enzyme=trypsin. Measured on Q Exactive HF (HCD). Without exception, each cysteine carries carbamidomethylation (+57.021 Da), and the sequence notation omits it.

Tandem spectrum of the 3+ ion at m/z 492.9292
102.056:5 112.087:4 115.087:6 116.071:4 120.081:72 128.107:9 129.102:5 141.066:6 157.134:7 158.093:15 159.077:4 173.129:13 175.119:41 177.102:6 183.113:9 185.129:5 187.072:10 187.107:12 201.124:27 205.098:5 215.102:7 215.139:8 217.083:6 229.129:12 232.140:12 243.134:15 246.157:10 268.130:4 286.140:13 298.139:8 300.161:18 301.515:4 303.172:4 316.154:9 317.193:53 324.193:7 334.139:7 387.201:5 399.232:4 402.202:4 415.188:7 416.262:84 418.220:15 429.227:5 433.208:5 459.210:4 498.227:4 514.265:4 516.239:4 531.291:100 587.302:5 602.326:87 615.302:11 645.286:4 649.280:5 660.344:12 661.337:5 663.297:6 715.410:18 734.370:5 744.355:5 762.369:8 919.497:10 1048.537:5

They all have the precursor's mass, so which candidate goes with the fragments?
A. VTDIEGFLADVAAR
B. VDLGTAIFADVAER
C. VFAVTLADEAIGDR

A, which is VTDIEGFLADVAAR. For the b and y ions, the match counts are 13 for A, 3 for B and 3 for C.

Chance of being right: 99%
Interpreted peaks: 175.119 y1 | 246.157 y2 | 317.193 y3 | 416.262 y4 | 531.291 y5 | 602.326 y6 | 715.410 y7 | 919.497 y9 | 1048.537 y10 | 201.124 b2 | 316.154 b3 | 615.302 b6 | 762.369 b7 | 158.093 y1-NH3 | 229.129 y2-NH3 | 399.232 y4-NH3 | 514.265 y5-NH3 | 183.113 b2-H2O | 298.139 b3-H2O | 744.355 b7-H2O | 173.129 a2 | 587.302 a6 | 734.370 a7 | 157.134 internal-LA-CO | 159.077 internal-EG-CO | 177.102 internal-GF-CO | 185.129 internal-LA | 187.072 internal-EG | 187.107 internal-DV-CO | 205.098 internal-GF | 215.102 internal-DV | 215.139 internal-IE-CO | 217.083 internal-TD | 243.134 internal-IE | 286.140 internal-ADV | 334.139 internal-EGF | 459.210 internal-TDIE | 102.056 imm. E | 112.087 imm. R-NH3 | 120.081 imm. F